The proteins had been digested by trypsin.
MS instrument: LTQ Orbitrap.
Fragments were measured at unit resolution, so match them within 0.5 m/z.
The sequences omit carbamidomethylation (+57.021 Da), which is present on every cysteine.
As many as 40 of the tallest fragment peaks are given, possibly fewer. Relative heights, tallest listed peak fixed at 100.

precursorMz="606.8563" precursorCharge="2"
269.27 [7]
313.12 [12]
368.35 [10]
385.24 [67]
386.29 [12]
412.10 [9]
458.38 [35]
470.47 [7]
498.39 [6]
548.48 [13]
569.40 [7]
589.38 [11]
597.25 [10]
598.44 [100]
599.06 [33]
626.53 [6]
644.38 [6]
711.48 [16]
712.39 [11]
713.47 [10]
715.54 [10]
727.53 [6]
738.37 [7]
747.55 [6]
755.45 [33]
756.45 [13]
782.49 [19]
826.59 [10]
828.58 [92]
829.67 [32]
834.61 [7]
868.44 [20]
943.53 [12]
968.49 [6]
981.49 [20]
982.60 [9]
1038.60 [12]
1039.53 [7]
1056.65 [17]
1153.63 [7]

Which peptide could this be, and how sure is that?
1) RLDLAGELLGR | 99%

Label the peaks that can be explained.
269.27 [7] ?
313.12 [12] ?
368.35 [10] b3-17
385.24 [67] b3
386.29 [12] b3 isotope
412.10 [9] ?
458.38 [35] y4
470.47 [7] a4
498.39 [6] b4
548.48 [13] ?
569.40 [7] ?
589.38 [11] ?
597.25 [10] ?
598.44 [100] ?
599.06 [33] ?
626.53 [6] ?
644.38 [6] y6
711.48 [16] ?
712.39 [11] ?
713.47 [10] ?
715.54 [10] y7
727.53 [6] a7
738.37 [7] b7-17
747.55 [6] ?
755.45 [33] b7
756.45 [13] b7 isotope
782.49 [19] ?
826.59 [10] ?
828.58 [92] y8
829.67 [32] y8 isotope
834.61 [7] ?
868.44 [20] b8
943.53 [12] y9
968.49 [6] ?
981.49 [20] b9
982.60 [9] b9 isotope
1038.60 [12] b10
1039.53 [7] ?
1056.65 [17] y10
1153.63 [7] ?

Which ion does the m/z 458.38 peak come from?
At m/z 458.38: y4, corresponding to the last 4 residues (LLGR), charge 1+.

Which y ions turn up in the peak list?
y4, y6, y7, y8, y9 and y10.

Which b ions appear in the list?
b3, b4, b7, b8, b9 and b10.

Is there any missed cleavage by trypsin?
1 left uncut: after R1.